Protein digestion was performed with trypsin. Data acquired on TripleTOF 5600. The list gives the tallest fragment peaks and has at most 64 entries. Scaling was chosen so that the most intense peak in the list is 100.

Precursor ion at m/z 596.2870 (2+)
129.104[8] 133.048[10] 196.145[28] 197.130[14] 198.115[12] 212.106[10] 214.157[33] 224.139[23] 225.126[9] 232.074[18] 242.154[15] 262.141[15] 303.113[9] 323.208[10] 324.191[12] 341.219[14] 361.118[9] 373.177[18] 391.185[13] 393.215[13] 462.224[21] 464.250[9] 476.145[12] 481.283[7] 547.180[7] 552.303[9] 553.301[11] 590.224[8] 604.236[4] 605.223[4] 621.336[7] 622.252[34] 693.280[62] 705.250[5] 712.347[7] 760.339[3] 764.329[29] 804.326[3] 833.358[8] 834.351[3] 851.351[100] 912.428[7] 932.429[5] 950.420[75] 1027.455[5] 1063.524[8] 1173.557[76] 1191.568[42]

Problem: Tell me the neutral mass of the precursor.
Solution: By the relation M = (m/z − 1.00728) × 2, M is 1190.559 Da.

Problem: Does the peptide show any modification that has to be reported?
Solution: Yes, report carbamidomethylation on C7.

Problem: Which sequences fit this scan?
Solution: QLVSAAC[+57.0215]AEDK
Confidence: 99%

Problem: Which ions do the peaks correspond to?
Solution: 129.104 [y1-H2O] | 214.157 [a2] | 224.139 [b2-H2O] | 225.126 [b2-NH3] | 232.074 [internal-AC[+57.0215]] | 242.154 [b2] | 262.141 [y2] | 303.113 [y5-NH3++] | 323.208 [b3-H2O] | 324.191 [b3-NH3] | 341.219 [b3] | 361.118 [internal-C[+57.0215]AE] | 373.177 [y3-H2O] | 391.185 [y3] | 462.224 [y4] | 476.145 [internal-C[+57.0215]AED] | 481.283 [b5-H2O] | 553.301 [b6-NH3] | 604.236 [y5-H2O] | 605.223 [y5-NH3] | 622.252 [y5] | 693.280 [y6] | 712.347 [b7-H2O] | 764.329 [y7] | 833.358 [y8-H2O] | 834.351 [y8-NH3] | 851.351 [y8] | 912.428 [b9-H2O] | 932.429 [y9-H2O] | 950.420 [y9] | 1027.455 [b10-H2O] | 1063.524 [y10] | 1191.568 [p]

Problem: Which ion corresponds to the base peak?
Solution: The ion at m/z 851.351 is y8, corresponding to the last 8 residues (SAACAEDK), charge 1+.

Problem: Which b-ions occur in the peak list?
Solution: b2 and b3.

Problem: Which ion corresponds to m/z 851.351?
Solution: The ion observed at m/z 851.351 is y8. It represents the last 8 residues (SAACAEDK), charge 1+.

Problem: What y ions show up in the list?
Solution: y2, y3, y4, y5, y6, y7, y8, y9 and y10.